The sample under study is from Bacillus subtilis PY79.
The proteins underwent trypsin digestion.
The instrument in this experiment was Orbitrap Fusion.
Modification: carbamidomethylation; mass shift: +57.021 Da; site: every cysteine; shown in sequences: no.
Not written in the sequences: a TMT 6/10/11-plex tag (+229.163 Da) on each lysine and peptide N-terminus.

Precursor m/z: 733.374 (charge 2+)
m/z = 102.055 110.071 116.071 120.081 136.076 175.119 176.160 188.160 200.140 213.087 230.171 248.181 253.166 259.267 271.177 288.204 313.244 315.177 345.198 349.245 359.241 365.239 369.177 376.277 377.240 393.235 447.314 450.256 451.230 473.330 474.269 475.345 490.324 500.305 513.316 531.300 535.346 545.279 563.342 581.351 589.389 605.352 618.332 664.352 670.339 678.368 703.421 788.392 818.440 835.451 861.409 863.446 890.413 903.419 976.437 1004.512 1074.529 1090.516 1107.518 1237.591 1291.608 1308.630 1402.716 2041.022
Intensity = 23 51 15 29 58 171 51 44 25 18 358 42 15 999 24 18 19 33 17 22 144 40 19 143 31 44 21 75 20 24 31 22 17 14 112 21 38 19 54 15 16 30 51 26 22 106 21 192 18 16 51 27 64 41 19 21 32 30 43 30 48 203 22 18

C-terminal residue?
R, arginine.

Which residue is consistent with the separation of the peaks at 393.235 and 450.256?
The gap equals 57.021 and corresponds to glycine (G), which has a residue mass of 57.021.

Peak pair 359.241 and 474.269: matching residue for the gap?
The match is aspartate (D): gap 115.028, residue mass 115.027.

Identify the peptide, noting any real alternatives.
YGIDGQEDALR
Confidence: 99%

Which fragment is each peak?
y1 175.12 | y2 288.20 | y3 359.24 | y4 474.27 | y7 788.39 | y8 903.42 | b1 393.24 | b2 450.26 | b3 563.34 | b4 678.37 | b6 863.45 | b8 1107.52 | y2-NH3 271.18 | a1 365.24 | a3 535.35 | a6 835.45 | imm E 102.06 | imm Y 136.08 | intact tag 230.17

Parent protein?
scyllo-inositol 2-dehydrogenase (NADP(+)) IolW (iolW, O32223), residues 259 to 269.

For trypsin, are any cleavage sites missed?
None present.

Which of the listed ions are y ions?
y1, y2, y3, y4, y7 and y8.